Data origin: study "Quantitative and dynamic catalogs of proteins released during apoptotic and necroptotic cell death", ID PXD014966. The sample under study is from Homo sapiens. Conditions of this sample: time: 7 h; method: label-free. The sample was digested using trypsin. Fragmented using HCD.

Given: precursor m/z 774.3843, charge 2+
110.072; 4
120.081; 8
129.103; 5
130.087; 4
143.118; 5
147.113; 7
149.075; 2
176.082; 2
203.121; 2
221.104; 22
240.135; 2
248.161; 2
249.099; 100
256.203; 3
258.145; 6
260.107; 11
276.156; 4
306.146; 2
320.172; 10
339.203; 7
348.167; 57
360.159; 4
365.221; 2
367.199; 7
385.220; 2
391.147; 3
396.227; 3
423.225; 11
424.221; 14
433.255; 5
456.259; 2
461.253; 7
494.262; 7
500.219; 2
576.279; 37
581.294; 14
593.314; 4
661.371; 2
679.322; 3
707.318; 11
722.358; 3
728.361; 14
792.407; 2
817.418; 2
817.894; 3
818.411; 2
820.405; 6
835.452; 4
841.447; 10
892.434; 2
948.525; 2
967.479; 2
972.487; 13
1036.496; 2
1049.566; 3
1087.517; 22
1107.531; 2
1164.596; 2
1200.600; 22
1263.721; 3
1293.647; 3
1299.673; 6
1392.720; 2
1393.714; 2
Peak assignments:
ion	m/z
y(1)+	147.11
y(2)+	276.16
y(3)+	423.23
y(4)+	494.26
y(5)+	581.29
y(6)+	728.36
y(7)+	841.45
y(8)+	972.49
y(9)+	1087.52
y(10)+	1200.60
y(11)+	1299.67
b(2)+	249.10
b(3)+	348.17
b(4)+	461.25
b(5)+	576.28
b(6)+	707.32
b(7)+	820.41
b(8)+	967.48
y(1)-H2O+	129.10
y(1)-NH3+	130.09
y(2)-H2O+	258.15
b(9)-H2O+	1036.50
b(10)-H2O+	1107.53
a(2)+	221.10
a(3)+	320.17
a(4)+	433.26
a(6)+	679.32
a(7)+	792.41
FSA internal	306.15
LDM internal	360.16
imm. H	110.07
imm. F	120.08
Rank 1: (-17.03)-QHVLDMLFSAFEK
Assignment confidence: confident
Lower-ranked matches: none
Modifications: cyclisation to pyroglutamate on the N-terminus
Formula: C72H106N16O20S
Cleavages seen: 11 of 12
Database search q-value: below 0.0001
Residues the ladder does not order: Q1-H2